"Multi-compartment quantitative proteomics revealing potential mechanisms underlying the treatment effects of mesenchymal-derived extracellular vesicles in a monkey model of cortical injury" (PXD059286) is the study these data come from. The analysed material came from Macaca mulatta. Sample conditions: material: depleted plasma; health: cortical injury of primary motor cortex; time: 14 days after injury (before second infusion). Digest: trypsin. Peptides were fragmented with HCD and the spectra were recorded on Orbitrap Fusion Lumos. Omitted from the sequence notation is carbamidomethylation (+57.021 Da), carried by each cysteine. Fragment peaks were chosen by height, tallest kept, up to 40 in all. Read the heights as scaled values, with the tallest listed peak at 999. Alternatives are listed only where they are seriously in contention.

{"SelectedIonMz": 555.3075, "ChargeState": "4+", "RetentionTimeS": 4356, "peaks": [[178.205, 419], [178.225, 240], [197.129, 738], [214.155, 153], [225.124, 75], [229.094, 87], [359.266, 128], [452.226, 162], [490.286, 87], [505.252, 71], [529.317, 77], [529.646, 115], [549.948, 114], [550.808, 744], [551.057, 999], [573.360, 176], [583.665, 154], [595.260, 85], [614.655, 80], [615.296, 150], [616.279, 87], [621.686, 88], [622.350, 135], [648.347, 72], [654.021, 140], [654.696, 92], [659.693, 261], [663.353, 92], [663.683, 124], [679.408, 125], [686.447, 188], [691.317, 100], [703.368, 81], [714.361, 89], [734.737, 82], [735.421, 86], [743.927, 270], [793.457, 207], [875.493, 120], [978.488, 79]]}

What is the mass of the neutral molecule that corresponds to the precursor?
2217.201 Da, which is the difference m/z − 1.00728 multiplied by 4.

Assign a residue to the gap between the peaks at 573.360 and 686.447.
The residue mass of leucine or isoleucine (L/I) is 113.084, which matches the gap of 113.087.

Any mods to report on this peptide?
The answer is no.

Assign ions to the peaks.
359.266  y3 +LVK
573.360  y5 +VD
686.447  y6 +I
679.408  y12^2
743.927  y13^2 +E
793.457  y14^2 +V
529.317  y14^3
583.665  y15^3 +Y
621.686  y16^3 +N
659.693  y17^3 +N
735.421  y13-NH3^2
225.124  b2-NH3
452.226  b4-H2O
615.296  b5-H2O
616.279  b5-NH3
714.361  b6-H2O
214.155  a2
550.808  precursor-H2O^4
551.057  precursor-NH3^4
229.094  NN internal

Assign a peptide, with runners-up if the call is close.
QINNYVEKETQGKIVDLVK 99%

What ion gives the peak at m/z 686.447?
The peak at m/z 686.447 belongs to y6, i.e. the last 6 residues (IVDLVK), charge 1+.

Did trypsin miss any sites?
The number of missed sites is 2: after K8 and K13.